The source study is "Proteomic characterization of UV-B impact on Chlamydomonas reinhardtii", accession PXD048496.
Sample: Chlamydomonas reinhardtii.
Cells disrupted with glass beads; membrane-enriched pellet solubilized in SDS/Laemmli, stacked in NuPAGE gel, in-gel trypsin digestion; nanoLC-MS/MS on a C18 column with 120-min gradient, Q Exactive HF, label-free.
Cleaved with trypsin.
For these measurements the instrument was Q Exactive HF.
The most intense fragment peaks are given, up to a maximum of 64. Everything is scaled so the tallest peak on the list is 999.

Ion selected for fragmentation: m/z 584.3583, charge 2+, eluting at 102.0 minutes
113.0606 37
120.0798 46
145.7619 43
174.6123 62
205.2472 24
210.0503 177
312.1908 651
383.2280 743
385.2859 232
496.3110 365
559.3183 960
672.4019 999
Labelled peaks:
672.40 → y6
496.31 → b5
312.19 → int. LTP
383.23 → int. LTPA
Assignment: LLTPAGAGRRR (60%); anything else (40%)